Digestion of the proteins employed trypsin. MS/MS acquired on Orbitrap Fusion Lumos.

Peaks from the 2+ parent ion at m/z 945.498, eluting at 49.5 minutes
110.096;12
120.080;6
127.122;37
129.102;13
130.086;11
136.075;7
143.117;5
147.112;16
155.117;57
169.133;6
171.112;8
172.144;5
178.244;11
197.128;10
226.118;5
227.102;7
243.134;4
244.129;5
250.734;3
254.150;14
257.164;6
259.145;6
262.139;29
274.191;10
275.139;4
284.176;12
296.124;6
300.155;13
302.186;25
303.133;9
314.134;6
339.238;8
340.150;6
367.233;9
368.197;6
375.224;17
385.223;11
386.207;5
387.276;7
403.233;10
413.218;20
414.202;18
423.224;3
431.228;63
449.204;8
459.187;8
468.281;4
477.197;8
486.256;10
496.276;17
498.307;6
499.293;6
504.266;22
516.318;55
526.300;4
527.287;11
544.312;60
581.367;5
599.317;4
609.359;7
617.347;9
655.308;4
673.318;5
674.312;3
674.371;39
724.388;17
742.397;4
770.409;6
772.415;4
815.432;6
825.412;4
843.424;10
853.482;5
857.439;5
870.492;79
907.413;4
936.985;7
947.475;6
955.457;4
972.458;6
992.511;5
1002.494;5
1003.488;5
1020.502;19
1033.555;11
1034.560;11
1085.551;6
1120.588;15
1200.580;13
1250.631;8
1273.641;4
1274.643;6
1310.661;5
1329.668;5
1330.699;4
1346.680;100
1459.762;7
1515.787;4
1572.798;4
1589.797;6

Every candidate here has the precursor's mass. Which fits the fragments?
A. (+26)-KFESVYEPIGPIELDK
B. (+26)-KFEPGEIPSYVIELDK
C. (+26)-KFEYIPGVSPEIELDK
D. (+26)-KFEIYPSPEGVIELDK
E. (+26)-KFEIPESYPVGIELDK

Option E.

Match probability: 90%
Peaks accounted for: 147.112 y1 | 262.139 y2 | 375.224 y3 | 504.266 y4 | 617.347 y5 | 674.371 y6 | 870.492 y8 | 1033.555 y9 | 1120.588 y10 | 1346.680 y12 | 1459.762 y13 | 155.117 b1 | 302.186 b2 | 431.228 b3 | 544.312 b4 | 770.409 b6 | 857.439 b7 | 1020.502 b8 | 1273.641 b11 | 129.102 y1-H2O | 130.086 y1-NH3 | 244.129 y2-H2O | 486.256 y4-H2O | 284.176 b2-H2O | 413.218 b3-H2O | 414.202 b3-NH3 | 526.300 b4-H2O | 527.287 b4-NH3 | 1002.494 b8-H2O | 127.122 a1 | 274.191 a2 | 403.233 a3 | 516.318 a4 | 992.511 a8 | 936.985 p-NH3(2+) | 143.117 int GI-CO | 169.133 int PV-CO | 171.112 int GI | 197.128 int PV | 227.102 int PE | 243.134 int EI | 254.150 int PVG | 296.124 int PES-H2O | 300.155 int GIE | 314.134 int PES | 367.233 int PVGI | 477.197 int PESY | 496.276 int PVGIE | 609.359 int PVGIEL | 673.318 int PESYPV | 120.080 immonium F | 136.075 immonium Y | 1034.560 y9 iso1